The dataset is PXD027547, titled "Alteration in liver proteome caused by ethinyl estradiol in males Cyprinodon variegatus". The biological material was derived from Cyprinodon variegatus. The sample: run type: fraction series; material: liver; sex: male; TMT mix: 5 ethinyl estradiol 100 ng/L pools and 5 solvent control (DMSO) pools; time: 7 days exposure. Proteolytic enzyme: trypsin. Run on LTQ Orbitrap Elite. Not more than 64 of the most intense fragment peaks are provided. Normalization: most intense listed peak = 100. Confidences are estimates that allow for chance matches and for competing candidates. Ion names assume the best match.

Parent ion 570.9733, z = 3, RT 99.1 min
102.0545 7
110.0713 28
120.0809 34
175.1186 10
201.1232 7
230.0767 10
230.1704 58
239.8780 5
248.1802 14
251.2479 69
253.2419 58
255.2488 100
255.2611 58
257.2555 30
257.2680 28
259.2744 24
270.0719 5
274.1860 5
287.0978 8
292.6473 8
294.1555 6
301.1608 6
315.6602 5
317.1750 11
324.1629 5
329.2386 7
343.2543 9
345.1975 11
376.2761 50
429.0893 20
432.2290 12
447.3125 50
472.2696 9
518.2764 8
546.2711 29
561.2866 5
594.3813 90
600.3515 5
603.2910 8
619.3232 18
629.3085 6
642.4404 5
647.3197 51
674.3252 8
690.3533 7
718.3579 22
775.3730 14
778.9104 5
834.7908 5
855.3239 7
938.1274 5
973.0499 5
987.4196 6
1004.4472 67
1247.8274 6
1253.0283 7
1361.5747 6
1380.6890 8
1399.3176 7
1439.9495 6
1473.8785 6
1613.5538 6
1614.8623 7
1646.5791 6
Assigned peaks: [(376.2761, "y_1"), (447.3125, "y_2"), (594.3813, "y_3"), (345.1975, "b_1"), (432.2290, "b_2"), (546.2711, "b_3"), (647.3197, "b_4"), (718.3579, "b_5"), (775.3730, "b_6"), (1004.4472, "b_8"), (629.3085, "b_4-H2O"), (987.4196, "b_8-NH3"), (518.2764, "a_3"), (619.3232, "a_4"), (287.0978, "int(GND)"), (120.0809, "F immonium"), (230.1704, "tag ion")]
Assignment: (tmt)-DSNTAGNDIFAK(tmt)
Est. probability: 0.99
Lower-ranked matches: nothing close
Mods: a TMT 6/10/11-plex tag on the N-terminus and a TMT 6/10/11-plex tag on K12; Monoisotopic mass: 1709.8990 Da; Mass error: -0.5 ppm; Bonds covered: 10 of 11; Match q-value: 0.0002; Order not shown by the fragments: N7-D8